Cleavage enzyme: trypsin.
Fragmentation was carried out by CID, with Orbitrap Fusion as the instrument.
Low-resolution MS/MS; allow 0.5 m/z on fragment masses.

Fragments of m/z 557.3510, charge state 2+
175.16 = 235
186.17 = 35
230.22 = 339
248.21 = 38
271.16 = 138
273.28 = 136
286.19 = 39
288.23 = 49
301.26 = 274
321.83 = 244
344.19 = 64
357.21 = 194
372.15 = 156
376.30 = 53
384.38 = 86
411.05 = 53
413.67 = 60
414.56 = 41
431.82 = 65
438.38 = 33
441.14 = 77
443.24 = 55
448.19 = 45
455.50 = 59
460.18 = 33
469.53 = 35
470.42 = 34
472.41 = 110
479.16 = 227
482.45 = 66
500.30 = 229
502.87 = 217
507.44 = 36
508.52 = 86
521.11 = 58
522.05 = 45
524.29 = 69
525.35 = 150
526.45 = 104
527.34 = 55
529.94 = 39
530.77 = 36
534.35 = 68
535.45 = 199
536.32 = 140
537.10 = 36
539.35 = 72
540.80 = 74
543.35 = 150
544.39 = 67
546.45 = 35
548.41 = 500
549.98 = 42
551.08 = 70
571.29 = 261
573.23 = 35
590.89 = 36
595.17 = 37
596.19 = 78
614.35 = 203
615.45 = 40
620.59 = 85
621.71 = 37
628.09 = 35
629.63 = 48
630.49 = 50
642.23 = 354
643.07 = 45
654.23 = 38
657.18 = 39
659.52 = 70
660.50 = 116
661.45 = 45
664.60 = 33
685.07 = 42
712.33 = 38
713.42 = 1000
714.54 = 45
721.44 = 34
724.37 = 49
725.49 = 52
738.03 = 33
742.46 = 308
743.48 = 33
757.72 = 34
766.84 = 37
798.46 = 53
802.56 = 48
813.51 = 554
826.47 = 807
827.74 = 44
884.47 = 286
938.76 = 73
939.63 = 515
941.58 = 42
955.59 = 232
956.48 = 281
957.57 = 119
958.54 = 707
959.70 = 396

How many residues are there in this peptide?
Residues: 9.

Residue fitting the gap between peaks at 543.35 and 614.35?
They sit 71.00 apart, and that matches alanine (A) (residue mass 71.04).

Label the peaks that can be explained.
175.16 -> y1 +R, 288.23 -> y2 +L, 472.41 -> y4 +AI, 543.35 -> y5 +A, 614.35 -> y6 +A, 742.46 -> y7 +Q, 813.51 -> y8 +A, 301.26 -> b1 +[TMT6plex]-A, 372.15 -> b2 +A, 500.30 -> b3 +Q, 571.29 -> b4 +A, 642.23 -> b5 +A, 713.42 -> b6 +A, 826.47 -> b7 +I, 939.63 -> b8 +L, 271.16 -> y2-17, 525.35 -> y5-18, 273.28 -> a1, 344.19 -> a2, 548.41 -> parent-18^2, 544.39 -> y5 13C, 615.45 -> y6 13C, 643.07 -> b5 13C, 714.54 -> b6 13C, 743.48 -> y7 13C

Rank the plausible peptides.
[TMT6plex]-AAQAAAILR [secure, 99%]

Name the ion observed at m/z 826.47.
The peak at m/z 826.47 is assigned to b7, which represents the first 7 residues (AAQAAAI), charge 1+.